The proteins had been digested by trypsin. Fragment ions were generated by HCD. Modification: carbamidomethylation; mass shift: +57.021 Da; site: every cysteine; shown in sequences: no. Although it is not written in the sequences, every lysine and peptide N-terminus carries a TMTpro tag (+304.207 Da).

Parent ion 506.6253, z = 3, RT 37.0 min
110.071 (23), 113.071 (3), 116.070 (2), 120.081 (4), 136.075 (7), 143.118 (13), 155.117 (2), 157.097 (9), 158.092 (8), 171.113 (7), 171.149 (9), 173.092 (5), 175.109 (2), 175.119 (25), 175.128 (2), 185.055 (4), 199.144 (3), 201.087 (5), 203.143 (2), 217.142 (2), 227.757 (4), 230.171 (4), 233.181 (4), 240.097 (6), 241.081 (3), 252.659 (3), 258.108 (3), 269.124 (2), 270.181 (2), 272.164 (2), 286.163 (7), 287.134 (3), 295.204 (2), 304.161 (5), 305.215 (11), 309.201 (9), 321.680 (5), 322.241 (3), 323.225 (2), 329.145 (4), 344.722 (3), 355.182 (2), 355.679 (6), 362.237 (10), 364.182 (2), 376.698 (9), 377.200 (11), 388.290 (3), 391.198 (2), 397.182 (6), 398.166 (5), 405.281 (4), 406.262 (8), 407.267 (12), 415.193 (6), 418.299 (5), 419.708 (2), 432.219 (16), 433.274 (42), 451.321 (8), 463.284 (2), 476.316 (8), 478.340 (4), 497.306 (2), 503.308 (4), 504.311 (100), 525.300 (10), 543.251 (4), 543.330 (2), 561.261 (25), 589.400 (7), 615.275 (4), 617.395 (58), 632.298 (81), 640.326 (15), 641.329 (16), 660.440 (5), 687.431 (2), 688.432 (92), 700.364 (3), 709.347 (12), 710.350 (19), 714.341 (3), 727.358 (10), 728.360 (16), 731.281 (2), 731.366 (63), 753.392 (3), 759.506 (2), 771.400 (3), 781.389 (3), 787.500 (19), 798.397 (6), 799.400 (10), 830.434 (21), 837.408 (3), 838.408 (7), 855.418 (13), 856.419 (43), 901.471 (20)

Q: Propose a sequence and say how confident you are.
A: QALAVVAEQER
Reliability: 99%

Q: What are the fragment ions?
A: 143.118 internal AV-CO, 158.092 y1-NH3, 171.113 internal AV, 171.149 internal VV-CO, 173.092 internal AE-CO, 175.119 y1, 199.144 internal VV, 201.087 internal AE, 240.097 internal EQ-H2O, 258.108 internal EQ, 270.181 internal AVV, 287.134 y2-NH3, 304.161 y2, 305.215 cleaved tag, 329.145 internal AEQ, 405.281 a1, 415.193 y3-NH3, 432.219 y3, 433.274 b1, 476.316 a2, 504.311 b2, 543.251 y4-H2O, 561.261 y4, 589.400 a3, 615.275 y5-NH3, 617.395 b3, 632.298 y5, 660.440 a4, 688.432 b4, 714.341 y6-NH3, 731.366 y6, 759.506 a5, 787.500 b5, 830.434 y7, 901.471 y8

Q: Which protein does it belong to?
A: Tumor necrosis factor alpha-induced protein 2 (TNFAIP2, Q03169), residues 153 to 163.

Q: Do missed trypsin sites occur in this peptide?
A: No.

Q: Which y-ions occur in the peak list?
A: y1, y2, y3, y4, y5, y6, y7 and y8.